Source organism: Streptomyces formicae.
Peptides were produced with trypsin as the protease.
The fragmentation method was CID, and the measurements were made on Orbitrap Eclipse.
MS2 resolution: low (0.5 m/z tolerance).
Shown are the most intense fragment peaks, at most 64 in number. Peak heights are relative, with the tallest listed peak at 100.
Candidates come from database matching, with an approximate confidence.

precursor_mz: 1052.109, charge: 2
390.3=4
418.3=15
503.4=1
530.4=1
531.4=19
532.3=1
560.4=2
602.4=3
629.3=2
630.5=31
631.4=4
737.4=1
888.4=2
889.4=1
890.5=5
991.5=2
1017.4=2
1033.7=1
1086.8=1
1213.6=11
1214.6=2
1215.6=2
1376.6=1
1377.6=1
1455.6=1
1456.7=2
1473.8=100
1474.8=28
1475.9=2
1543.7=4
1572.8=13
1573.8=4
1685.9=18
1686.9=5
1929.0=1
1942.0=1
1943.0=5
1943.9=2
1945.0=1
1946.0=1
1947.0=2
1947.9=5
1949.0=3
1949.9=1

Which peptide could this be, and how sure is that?
(tmtpro)-ILVPYPVESQLSGIQR, 0.99

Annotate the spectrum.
{"560.4": "y(5)", "1213.6": "y(11)", "1473.8": "y(13)", "1572.8": "y(14)", "1685.9": "y(15)", "418.3": "b(1)", "531.4": "b(2)", "630.5": "b(3)", "890.5": "b(5)", "1543.7": "b(11)", "390.3": "a(1)", "602.4": "a(3)", "532.3": "b(2) M+1", "631.4": "b(3) M+1", "1214.6": "y(11) M+1", "1474.8": "y(13) M+1", "1573.8": "y(14) M+1", "1686.9": "y(15) M+1"}

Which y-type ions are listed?
y5, y11, y13, y14 and y15.

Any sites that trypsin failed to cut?
Zero missed sites.

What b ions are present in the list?
b1, b2, b3, b5 and b11.